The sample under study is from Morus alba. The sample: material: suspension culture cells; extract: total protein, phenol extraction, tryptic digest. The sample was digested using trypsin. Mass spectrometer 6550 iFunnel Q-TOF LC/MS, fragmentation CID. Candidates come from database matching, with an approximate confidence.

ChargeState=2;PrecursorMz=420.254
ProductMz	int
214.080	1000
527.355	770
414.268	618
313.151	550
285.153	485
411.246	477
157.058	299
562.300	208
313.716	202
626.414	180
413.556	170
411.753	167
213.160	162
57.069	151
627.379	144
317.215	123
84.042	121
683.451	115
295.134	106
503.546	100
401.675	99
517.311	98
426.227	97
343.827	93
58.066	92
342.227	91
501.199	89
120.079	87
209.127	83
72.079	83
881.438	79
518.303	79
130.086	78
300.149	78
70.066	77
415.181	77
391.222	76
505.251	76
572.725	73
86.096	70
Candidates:
1) (fo)-AGGVLPGIK (prob. 0.90)
Mods: formylation on the N-terminus
Calculated monoisotopic mass: 838.4913 Da
Bonds covered: 5 of 8
Precursor neutral mass: 838.493 Da
Peak assignments: 317.215 is y3 | 414.268 is y4 | 527.355 is y5 | 626.414 is y6 | 313.716 is y6^2 | 683.451 is y7 | 342.227 is y7^2 | 157.058 is b2 | 214.080 is b3 | 313.151 is b4 | 426.227 is b5 | 130.086 is y1-NH3 | 295.134 is b4-H2O | 562.300 is b7-H2O | 285.153 is a4 | 411.246 is parent-H2O^2 | 213.160 is internal-VL | 70.066 is immonium P | 72.079 is immonium V | 86.096 is immonium L/I